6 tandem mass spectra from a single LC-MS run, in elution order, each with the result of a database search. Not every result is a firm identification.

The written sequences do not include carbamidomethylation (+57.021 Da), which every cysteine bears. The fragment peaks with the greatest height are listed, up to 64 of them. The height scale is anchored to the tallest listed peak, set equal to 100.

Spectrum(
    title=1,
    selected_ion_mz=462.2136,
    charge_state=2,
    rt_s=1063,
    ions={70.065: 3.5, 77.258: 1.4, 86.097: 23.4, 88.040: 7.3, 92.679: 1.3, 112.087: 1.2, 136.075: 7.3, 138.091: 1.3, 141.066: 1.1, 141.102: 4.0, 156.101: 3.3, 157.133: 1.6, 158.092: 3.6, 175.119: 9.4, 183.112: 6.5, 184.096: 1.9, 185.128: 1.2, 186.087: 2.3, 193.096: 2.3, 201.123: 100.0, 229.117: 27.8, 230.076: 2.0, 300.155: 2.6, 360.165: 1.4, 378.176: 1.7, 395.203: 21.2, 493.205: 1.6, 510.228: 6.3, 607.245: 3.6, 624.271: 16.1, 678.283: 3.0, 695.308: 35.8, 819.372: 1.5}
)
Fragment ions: 175.119 = y(1)+, 395.203 = y(3)+, 510.228 = y(4)+, 624.271 = y(5)+, 695.308 = y(6)+, 229.117 = b(2)+, 300.155 = b(3)+, 158.092 = y(1)-NH3+, 378.176 = y(3)-NH3+, 493.205 = y(4)-NH3+, 607.245 = y(5)-NH3+, 678.283 = y(6)-NH3+, 88.040 = a(1)+, 201.123 = a(2)+, 157.133 = int(LA-CO), 185.128 = int(LA), 186.087 = int(AN), 230.076 = int(ND), 86.097 = imm(L/I), 112.087 = imm(R-NH3), 136.075 = imm(Y)
Rank 1: DLANDGYR
Assignment confidence: high
Precursor neutral mass: 922.413 Da

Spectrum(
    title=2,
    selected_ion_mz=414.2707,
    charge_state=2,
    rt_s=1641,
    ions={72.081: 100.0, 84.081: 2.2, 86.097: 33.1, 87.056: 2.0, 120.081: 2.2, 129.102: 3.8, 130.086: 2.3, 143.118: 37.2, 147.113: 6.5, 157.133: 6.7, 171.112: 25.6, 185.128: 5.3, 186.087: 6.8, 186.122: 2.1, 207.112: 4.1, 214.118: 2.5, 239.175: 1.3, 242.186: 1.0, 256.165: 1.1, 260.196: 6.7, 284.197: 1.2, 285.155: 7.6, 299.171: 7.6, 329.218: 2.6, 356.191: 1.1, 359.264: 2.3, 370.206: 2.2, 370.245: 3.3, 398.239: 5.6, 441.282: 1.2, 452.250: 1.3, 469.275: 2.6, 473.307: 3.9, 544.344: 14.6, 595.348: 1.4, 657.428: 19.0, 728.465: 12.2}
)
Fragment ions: 147.113 = y(1)+, 260.196 = y(2)+, 359.264 = y(3)+, 473.307 = y(4)+, 544.344 = y(5)+, 657.428 = y(6)+, 329.218 = y(6)++, 728.465 = y(7)+, 171.112 = b(2)+, 284.197 = b(3)+, 469.275 = b(5)+, 129.102 = y(1)-H2O+, 130.086 = y(1)-NH3+, 242.186 = y(2)-H2O+, 452.250 = b(5)-NH3+, 143.118 = a(2)+, 441.282 = a(5)+, 157.133 = int(AI-CO), 185.128 = int(AI), 186.087 = int(AN), 186.122 = int(NV-CO), 214.118 = int(NV), 256.165 = int(AIA), 285.155 = int(ANV), 299.171 = int(IAN), 370.206 = int(AIAN), 398.239 = int(IANV), 72.081 = imm(V), 84.081 = imm(K-NH3), 86.097 = imm(L/I), 87.056 = imm(N)
Rank 1: VAIANVLK
Assignment confidence: high
Precursor neutral mass: 826.527 Da

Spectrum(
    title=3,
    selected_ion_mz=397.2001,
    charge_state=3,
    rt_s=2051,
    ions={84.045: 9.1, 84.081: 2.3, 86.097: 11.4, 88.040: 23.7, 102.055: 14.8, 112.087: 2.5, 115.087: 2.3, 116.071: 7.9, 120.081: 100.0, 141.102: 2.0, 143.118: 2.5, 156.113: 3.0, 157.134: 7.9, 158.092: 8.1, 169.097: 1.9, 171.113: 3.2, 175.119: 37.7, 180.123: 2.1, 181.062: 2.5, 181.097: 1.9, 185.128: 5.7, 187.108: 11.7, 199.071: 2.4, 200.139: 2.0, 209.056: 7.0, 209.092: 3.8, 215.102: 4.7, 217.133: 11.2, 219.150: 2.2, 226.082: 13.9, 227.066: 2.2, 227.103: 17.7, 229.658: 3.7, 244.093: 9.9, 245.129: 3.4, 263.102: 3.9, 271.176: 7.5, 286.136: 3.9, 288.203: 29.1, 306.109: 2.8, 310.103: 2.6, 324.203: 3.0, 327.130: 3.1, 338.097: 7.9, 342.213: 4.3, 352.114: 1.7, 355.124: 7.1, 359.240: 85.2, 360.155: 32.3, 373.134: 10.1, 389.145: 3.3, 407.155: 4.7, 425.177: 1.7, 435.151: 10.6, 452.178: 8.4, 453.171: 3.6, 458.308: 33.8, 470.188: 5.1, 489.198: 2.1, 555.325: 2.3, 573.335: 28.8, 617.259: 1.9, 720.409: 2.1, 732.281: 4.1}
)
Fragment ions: 175.119 = y(1)+, 288.203 = y(2)+, 359.240 = y(3)+, 180.123 = y(3)++, 458.308 = y(4)+, 229.658 = y(4)++, 573.335 = y(5)+, 720.409 = y(6)+, 244.093 = b(2)+, 373.134 = b(3)+, 470.188 = b(4)+, 617.259 = b(5)+, 732.281 = b(6)+, 158.092 = y(1)-NH3+, 271.176 = y(2)-NH3+, 342.213 = y(3)-NH3+, 555.325 = y(5)-H2O+, 226.082 = b(2)-H2O+, 227.066 = b(2)-NH3+, 355.124 = b(3)-H2O+, 452.178 = b(4)-H2O+, 102.055 = a(1)+, 143.118 = int(VA-CO), 157.134 = int(AL-CO), 171.113 = int(VA), 185.128 = int(AL), 187.108 = int(DV-CO), 209.092 = int(EP-H2O), 215.102 = int(DV), 217.133 = int(PF-CO), 227.103 = int(EP), 245.129 = int(PF), 263.102 = int(FD), 360.155 = int(PFD), 489.198 = int(EPFD), 84.045 = imm(E-H2O), 86.097 = imm(L/I), 88.040 = imm(D), 112.087 = imm(R-NH3), 120.081 = imm(F)
Rank 1: ENEPFDVALR
Assignment confidence: high
Precursor neutral mass: 1188.578 Da

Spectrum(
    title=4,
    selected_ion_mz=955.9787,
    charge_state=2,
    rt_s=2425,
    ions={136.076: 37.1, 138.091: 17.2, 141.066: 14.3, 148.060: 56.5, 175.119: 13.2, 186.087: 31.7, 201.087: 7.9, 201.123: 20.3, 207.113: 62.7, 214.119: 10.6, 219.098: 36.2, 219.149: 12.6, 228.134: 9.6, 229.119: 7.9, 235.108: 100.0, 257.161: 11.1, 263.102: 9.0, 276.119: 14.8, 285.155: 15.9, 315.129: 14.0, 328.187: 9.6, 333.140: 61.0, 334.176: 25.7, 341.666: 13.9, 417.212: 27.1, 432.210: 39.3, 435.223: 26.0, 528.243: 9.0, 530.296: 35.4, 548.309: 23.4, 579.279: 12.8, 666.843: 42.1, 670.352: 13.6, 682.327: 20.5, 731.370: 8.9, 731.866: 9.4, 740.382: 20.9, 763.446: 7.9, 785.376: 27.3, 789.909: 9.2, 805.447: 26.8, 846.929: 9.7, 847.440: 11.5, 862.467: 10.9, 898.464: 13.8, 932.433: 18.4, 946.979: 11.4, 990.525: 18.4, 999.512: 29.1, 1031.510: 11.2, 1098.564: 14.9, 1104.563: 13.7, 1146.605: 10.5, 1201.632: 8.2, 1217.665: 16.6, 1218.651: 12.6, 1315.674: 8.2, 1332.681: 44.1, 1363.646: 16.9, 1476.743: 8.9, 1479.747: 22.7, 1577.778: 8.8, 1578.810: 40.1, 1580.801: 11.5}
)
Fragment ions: 148.060 = y(1)+, 219.098 = y(2)+, 276.119 = y(3)+, 333.140 = y(4)+, 432.210 = y(5)+, 579.279 = y(6)+, 1363.646 = y(13)+, 682.327 = y(13)++, 1476.743 = y(14)+, 1577.778 = y(15)+, 235.108 = b(2)+, 334.176 = b(3)+, 435.223 = b(4)+, 548.309 = b(5)+, 805.447 = b(7)+, 862.467 = b(8)+, 990.525 = b(9)+, 1104.563 = b(10)+, 1332.681 = b(12)+, 666.843 = b(12)++, 1479.747 = b(13)+, 740.382 = b(13)++, 1578.810 = b(14)+, 789.909 = b(14)++, 846.929 = b(16)++, 201.087 = y(2)-H2O+, 315.129 = y(4)-H2O+, 417.212 = b(4)-H2O+, 530.296 = b(5)-H2O+, 731.370 = b(13)-H2O++, 731.866 = b(13)-NH3++, 207.113 = a(2)+, 946.979 = p-H2O++, 186.087 = int(GQ), 201.123 = int(VT), 214.119 = int(VGG), 228.134 = int(NL), 229.119 = int(LD), 263.102 = int(DF), 285.155 = int(VGGA), 136.076 = imm(Y)
Rank 1: AYVTLKEGQNLDFVGGAE
Assignment confidence: high
Precursor neutral mass: 1909.943 Da

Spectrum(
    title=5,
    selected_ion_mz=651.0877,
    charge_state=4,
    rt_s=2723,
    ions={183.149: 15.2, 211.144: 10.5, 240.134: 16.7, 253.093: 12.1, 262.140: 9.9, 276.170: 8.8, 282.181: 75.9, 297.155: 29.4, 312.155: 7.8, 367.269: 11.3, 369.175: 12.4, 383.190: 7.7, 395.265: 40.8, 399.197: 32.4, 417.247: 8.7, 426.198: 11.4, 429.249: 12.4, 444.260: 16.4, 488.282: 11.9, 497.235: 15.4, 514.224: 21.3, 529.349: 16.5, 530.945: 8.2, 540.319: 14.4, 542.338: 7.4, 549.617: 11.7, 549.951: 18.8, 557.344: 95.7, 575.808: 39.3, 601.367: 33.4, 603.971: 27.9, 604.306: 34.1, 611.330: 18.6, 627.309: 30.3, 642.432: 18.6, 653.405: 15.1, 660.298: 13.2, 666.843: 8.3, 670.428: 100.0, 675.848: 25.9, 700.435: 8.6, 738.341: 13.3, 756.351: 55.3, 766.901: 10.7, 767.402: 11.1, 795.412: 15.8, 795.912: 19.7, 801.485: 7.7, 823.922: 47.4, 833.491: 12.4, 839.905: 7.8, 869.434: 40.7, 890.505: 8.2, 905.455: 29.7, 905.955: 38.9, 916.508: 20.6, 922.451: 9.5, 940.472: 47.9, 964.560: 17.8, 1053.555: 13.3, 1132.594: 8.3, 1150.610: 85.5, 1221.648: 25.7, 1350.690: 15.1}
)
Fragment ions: no assignments
Rank 1: no confident match
Precursor neutral mass: 2600.322 Da

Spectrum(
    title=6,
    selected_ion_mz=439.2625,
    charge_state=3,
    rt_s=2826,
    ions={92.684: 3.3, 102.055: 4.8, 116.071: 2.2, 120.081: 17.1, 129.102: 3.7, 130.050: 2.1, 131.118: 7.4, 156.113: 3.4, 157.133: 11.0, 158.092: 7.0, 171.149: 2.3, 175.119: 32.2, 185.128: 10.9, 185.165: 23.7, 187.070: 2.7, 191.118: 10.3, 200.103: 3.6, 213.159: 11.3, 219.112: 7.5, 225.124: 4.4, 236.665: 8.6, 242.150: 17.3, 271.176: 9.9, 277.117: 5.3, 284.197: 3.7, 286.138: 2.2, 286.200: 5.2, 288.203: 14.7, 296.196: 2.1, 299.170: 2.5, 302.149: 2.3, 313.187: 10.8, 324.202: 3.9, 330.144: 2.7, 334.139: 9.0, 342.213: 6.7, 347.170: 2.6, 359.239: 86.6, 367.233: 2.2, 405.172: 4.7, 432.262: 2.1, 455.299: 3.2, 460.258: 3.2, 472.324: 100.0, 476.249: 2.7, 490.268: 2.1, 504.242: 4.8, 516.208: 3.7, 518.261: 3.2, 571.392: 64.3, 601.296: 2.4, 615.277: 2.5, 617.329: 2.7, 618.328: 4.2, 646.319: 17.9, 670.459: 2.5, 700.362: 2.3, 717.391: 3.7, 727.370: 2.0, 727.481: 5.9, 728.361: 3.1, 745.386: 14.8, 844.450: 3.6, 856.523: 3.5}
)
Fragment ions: 175.119 = y(1)+, 288.203 = y(2)+, 359.239 = y(3)+, 472.324 = y(4)+, 236.665 = y(4)++, 571.392 = y(5)+, 286.200 = y(5)++, 670.459 = y(6)+, 727.481 = y(7)+, 856.523 = y(8)+, 242.150 = b(2)+, 313.187 = b(3)+, 460.258 = b(4)+, 646.319 = b(6)+, 745.386 = b(7)+, 844.450 = b(8)+, 158.092 = y(1)-NH3+, 271.176 = y(2)-NH3+, 342.213 = y(3)-NH3+, 455.299 = y(4)-NH3+, 225.124 = b(2)-NH3+, 727.370 = b(7)-H2O+, 728.361 = b(7)-NH3+, 432.262 = a(4)+, 717.391 = a(7)+, 157.133 = int(IA-CO), 185.128 = int(IA), 185.165 = int(VI-CO), 187.070 = int(EG), 191.118 = int(AF-CO), 200.103 = int(QA), 213.159 = int(VI), 219.112 = int(AF), 277.117 = int(FE), 284.197 = int(VIA), 286.138 = int(EGV), 334.139 = int(FEG), 347.170 = int(QAF), 102.055 = imm(E), 120.081 = imm(F)
Rank 1: LQAFEGVVIAIR
Assignment confidence: high
Precursor neutral mass: 1314.766 Da

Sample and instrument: Digestion: trypsin. The fragmentation method was HCD.